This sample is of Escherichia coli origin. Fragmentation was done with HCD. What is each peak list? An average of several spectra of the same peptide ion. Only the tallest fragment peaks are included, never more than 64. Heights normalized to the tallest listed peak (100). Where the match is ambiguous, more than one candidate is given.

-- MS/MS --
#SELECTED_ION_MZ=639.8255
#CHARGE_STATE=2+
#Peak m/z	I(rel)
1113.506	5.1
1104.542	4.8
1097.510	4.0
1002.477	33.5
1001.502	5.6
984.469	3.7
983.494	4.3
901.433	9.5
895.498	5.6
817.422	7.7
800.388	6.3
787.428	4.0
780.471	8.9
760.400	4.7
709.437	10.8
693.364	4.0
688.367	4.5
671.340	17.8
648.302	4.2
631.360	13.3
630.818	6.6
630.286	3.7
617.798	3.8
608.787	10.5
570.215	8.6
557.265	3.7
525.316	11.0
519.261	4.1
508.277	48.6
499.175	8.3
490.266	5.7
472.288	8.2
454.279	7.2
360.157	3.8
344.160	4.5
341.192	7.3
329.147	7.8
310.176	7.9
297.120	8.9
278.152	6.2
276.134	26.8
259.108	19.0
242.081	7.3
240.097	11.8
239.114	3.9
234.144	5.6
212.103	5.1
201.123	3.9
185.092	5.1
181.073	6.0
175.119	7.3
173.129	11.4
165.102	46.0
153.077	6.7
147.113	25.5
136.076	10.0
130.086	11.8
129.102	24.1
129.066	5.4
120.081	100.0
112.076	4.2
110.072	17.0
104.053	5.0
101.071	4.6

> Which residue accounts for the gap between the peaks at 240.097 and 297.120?
The spacing of 57.023 matches glycine (G), whose residue mass is 57.021.

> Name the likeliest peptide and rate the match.
* Q[Gln->pyro-Glu]QGSDAALALGHK (secure, 99%)

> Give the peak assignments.
101.071 (imm(Q)), 110.072 (imm(H)), 129.102 (y1-H2O), 130.086 (y1-NH3), 147.113 (y1), 212.103 (a2), 240.097 (b2), 297.120 (b3), 341.192 (y3), 454.279 (y4), 499.175 (b5), 525.316 (y5), 570.215 (b6), 630.818 (precursor-H2O++), 709.437 (y7), 780.471 (y8), 895.498 (y9)

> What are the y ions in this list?
y1, y3, y4, y5, y7, y8 and y9.

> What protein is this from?
tRNA 2-selenouridine synthase (selU, P33667), residues 57 to 69.

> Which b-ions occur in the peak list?
b2, b3, b5 and b6.